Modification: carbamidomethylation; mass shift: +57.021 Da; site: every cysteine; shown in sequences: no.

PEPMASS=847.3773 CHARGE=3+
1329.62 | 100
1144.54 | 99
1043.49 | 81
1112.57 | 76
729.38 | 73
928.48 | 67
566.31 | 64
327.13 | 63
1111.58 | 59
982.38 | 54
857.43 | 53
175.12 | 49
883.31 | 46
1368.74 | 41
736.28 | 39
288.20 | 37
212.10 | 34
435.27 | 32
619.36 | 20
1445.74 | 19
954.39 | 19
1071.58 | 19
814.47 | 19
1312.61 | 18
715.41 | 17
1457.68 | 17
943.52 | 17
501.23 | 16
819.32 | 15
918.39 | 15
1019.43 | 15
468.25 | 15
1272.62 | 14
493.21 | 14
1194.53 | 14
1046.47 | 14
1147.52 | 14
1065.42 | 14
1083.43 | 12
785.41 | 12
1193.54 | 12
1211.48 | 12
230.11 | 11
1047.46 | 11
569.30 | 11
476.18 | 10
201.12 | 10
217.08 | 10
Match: MRDM[Oxidation]GEM[Oxidation]VTQGQTDAQYMFLR (0.50); M[Oxidation]RDMGEM[Oxidation]VTQGQTDAQYMFLR (0.35)
Same sequence; the site is what is uncertain.
From protein: Spectrin beta chain, non-erythrocytic 1 (Sptbn1, Q62261)
Species: Mus musculus
Observed mass: 2539.110 Da
Ions assigned for the leading candidate:
1329.62 → y11
1144.54 → y9
1043.49 → y8
729.38 → y5
928.48 → y7
566.31 → y4
982.38 → b8
857.43 → y6
175.12 → y1
883.31 → b7
736.28 → b6
288.20 → y2
212.10 → internal TQ-H2O
435.27 → y3
954.39 → a8
1312.61 → y11-NH3
1457.68 → y12
819.32 → b7-CH4SO
918.39 → b8-CH4SO
1019.43 → b9-CH4SO
1272.62 → y10
1065.42 → b9-H2O
1083.43 → b9
1211.48 → b10
230.11 → internal TQ
201.12 → internal VT
217.08 → internal TD

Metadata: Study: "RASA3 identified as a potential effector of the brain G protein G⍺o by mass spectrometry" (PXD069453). This one is from Mus musculus. Recorded for this sample: material: whole brain lysate immunoprecipitate; treatment: control IgG IP; extract: gel plug in-gel tryptic digest. The digestion used trypsin. Acquisition instrument: Q Exactive Plus.